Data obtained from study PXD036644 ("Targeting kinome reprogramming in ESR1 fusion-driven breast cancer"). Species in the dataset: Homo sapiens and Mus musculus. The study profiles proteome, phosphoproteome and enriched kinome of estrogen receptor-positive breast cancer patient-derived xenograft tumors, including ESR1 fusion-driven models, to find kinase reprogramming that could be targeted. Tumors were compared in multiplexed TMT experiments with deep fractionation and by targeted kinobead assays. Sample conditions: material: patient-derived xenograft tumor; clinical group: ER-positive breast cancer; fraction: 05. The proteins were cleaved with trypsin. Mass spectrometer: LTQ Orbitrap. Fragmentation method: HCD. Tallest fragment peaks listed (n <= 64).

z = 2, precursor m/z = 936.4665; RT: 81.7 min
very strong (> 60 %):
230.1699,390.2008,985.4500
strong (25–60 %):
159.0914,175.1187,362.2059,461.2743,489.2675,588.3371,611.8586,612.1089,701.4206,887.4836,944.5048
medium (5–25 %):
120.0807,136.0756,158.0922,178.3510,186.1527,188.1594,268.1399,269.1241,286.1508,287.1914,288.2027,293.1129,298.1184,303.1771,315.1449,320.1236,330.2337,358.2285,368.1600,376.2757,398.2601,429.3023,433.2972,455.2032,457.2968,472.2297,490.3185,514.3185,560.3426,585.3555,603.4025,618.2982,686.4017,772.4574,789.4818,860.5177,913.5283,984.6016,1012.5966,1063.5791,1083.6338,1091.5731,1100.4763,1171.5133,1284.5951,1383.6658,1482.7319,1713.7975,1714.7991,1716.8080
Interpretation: [TMT6plex]-C[Carbamidomethyl]VVLADGFYEWQR - 99%
Mass error: -2.9 ppm
Intensity explained: 67%
Bonds covered: 12 of 12
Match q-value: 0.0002
Assignments: 120.08 = Imm-F, 136.08 = Imm-Y, 158.09 = y1-NH3+, 159.09 = Imm-W, 175.12 = y1+, 230.17 = whole tag, 286.15 = y2-NH3+, 293.11 = YE internal, 303.18 = y2+, 315.14 = WQ internal, 320.12 = DGF internal, 362.21 = a1+, 368.16 = GFY internal, 390.20 = b1+, 461.27 = a2+, 472.23 = y3-NH3+, 489.27 = b2+, 560.34 = a3+, 588.34 = b3+, 618.30 = y4+, 701.42 = b4+, 772.46 = b5+, 887.48 = b6+, 944.50 = b7+, 985.45 = y7+, 1063.58 = a8+, 1091.57 = b8+, 1100.48 = y8+, 1171.51 = y9+, 1284.60 = y10+, 1383.67 = b10+, 1482.73 = y12+